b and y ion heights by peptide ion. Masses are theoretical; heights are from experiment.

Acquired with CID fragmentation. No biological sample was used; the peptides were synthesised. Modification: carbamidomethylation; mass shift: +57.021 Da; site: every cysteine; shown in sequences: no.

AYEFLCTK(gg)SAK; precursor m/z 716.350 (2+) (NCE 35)
808.398,100 y(6)|921.482,54 y(7)|1068.551,47 y(8)
648.367,33 y(5)|599.300,24 y(9)^2|624.303,18 b(5)
547.320,17 y(4)|305.182,15 y(3)|364.150,15 b(3)
1197.593,15 y(9)|235.108,13 b(2)|511.219,13 b(4)
1127.519,12 b(8)|680.832,11 y(10)^2|461.245,8 y(7)^2
534.779,8 y(8)^2|1285.588,8 b(10)|784.333,6 b(6)
885.381,4 b(7)|1214.551,3 b(9)|404.703,2 y(6)^2

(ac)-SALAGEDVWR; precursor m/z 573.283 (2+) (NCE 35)
761.358,100 y(6)|385.208,53 b(4)|314.171,49 b(3)
361.198,35 y(2)|832.395,35 y(7)|785.368,29 b(8)
704.336,14 y(5)|442.230,13 b(5)|971.447,12 b(9)
460.267,10 y(3)|473.243,10 y(8)^2|686.299,7 b(7)
175.119,6 y(1)|508.762,5 y(9)^2|201.087,3 b(2)
416.701,1 y(7)^2

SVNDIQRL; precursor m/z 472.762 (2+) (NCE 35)
758.416,100 y(6)|416.262,69 y(3)|407.214,43 b(7)^2
379.711,36 y(6)^2|529.346,31 y(4)|187.108,28 b(2)
644.373,19 y(5)|288.203,16 y(2)|301.151,5 b(3)
322.690,5 y(5)^2|429.246,5 y(7)^2|657.320,5 b(6)
813.421,5 b(7)

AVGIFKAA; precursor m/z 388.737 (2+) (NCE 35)
606.361,100 y(6)|436.255,33 y(4)|171.113,30 b(2)
341.218,17 b(4)|687.419,4 b(7)|228.134,3 b(3)
289.187,3 y(3)|353.218,3 y(7)^2|549.340,3 y(5)
616.382,3 b(6)|161.092,2 y(2)|303.684,2 y(6)^2
488.287,2 b(5)|344.213,1 b(7)^2

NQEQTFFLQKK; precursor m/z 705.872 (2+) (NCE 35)
1168.636,100 y(9)|911.535,80 y(7)|1039.594,67 y(8)
663.419,57 y(5)|810.487,50 y(6)|516.350,47 y(4)
243.109,33 b(2)|648.851,30 y(10)^2|372.151,27 b(3)
584.822,27 y(9)^2|500.210,20 b(4)|403.266,17 y(3)
275.208,13 y(2)|601.258,13 b(5)|895.394,13 b(7)
1008.479,13 b(8)|748.326,10 b(6)|1136.537,10 b(9)
520.300,7 y(8)^2|632.820,7 b(10)^2|1264.632,7 b(10)

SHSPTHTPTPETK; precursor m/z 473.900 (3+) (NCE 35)
374.672,100 b(7)^2|598.301,87 y(11)^2|248.160,80 y(2)
672.356,80 y(6)|225.098,57 b(2)|586.770,53 b(11)^2
554.785,31 y(10)^2|312.130,17 b(3)|387.206,17 y(7)^2
336.682,15 y(6)^2|324.148,14 b(6)^2|773.404,11 y(7)
409.183,10 b(4)|647.290,10 b(6)|575.304,8 y(5)
423.199,7 b(8)^2|510.231,7 b(5)|522.249,7 b(10)^2
637.294,7 b(12)^2|147.113,4 y(1)|506.259,4 y(9)^2
748.337,4 b(7)|288.155,3 y(5)^2|377.203,2 y(3)
666.831,2 y(12)^2|474.256,1 y(4)

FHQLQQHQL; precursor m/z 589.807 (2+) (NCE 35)
524.260,100 b(8)^2|285.135,71 b(2)|894.479,53 y(7)
516.273,36 y(8)^2|525.278,30 y(4)|766.421,27 y(6)
413.193,24 b(3)|526.277,21 b(4)|654.336,21 b(5)
919.453,20 b(7)|397.219,15 y(3)|782.394,15 b(6)
653.337,13 y(5)|460.230,10 b(7)^2|260.160,6 y(2)

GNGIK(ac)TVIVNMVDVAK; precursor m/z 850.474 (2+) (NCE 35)
988.550,100 y(9)|875.466,56 y(8)|1188.666,56 y(11)
776.397,55 y(7)|777.421,38 b(15)^2|821.963,32 y(15)^2
1087.618,31 y(10)|1358.771,25 y(12)|712.399,19 b(7)
825.483,19 b(8)|679.889,18 y(12)^2|432.245,17 y(4)
736.431,14 y(13)^2|662.354,13 y(6)|924.551,13 b(9)
494.778,12 y(9)^2|764.942,9 y(14)^2|1268.703,8 b(12)
512.283,7 b(5)|531.314,7 y(5)|594.836,7 y(11)^2
1553.836,7 b(15)|544.313,6 y(10)^2|613.330,6 b(6)
342.177,5 b(4)|1383.730,5 b(13)|317.218,4 y(3)
692.369,4 b(13)^2|741.903,4 b(14)^2|1482.798,4 b(14)
519.801,3 b(10)^2|585.321,3 b(11)^2|1169.635,3 b(11)
634.855,2 b(12)^2|1038.594,2 b(10)|1471.855,2 y(13)
438.236,1 y(8)^2

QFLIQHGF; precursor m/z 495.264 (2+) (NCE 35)
488.225,100 y(4)|412.724,76 b(7)^2|601.309,63 y(5)
166.086,33 y(1)|824.441,28 b(7)|244.616,26 y(4)^2
360.167,21 y(3)|714.393,21 y(6)|357.700,19 y(6)^2
276.134,17 b(2)|389.218,14 b(3)|223.108,8 y(2)
384.214,5 b(6)^2|301.158,4 y(5)^2|767.420,4 b(6)
431.235,3 y(7)^2|502.302,3 b(4)|861.462,3 y(7)